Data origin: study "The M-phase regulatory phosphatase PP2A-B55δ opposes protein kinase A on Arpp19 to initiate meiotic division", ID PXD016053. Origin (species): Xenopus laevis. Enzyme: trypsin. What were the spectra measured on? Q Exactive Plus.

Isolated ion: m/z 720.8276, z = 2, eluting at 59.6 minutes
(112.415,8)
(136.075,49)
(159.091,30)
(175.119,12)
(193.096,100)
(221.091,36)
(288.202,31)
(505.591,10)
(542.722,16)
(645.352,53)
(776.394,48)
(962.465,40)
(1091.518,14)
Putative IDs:
1. GYEEWMLN(+0.98)EIR, 0.90
Mass error: +1.1 ppm | Intensity explained: 92% | Bonds covered: 7 of 10 | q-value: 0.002 | Order taken from the database: G1-Y2, L7-E9
Matched peaks: {"136.075": "Y immonium", "159.091": "W immonium", "175.119": "y1", "193.096": "a2", "221.091": "b2", "288.202": "y2", "645.352": "y5", "776.394": "y6", "962.465": "y7", "1091.518": "y8"}